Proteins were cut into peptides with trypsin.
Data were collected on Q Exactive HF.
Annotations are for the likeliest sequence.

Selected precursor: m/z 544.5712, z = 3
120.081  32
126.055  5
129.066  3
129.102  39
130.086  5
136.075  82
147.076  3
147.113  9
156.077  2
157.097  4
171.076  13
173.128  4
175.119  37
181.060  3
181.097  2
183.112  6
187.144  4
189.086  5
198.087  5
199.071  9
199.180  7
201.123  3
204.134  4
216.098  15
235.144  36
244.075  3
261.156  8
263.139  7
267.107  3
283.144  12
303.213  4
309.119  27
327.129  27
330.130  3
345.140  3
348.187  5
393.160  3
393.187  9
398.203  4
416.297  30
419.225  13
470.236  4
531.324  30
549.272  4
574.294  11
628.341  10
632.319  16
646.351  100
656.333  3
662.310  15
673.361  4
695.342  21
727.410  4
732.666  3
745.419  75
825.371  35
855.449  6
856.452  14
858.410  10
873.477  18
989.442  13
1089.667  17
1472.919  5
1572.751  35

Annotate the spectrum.
120.081 -> immonium F; 129.102 -> a2; 130.086 -> y1-NH3; 136.075 -> immonium Y; 147.113 -> y1; 157.097 -> b2; 204.134 -> y2; 470.236 -> y4; 695.342 -> y6; 858.410 -> y7

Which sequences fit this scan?
* GVFYC(cam)M(ox)YPQHEGK - 98%

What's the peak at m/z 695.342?
Ion: y6. m/z: 695.342. Corresponds to the last 6 residues (PQHEGK), charge 1+.

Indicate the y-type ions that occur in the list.
y1, y2, y4, y6 and y7.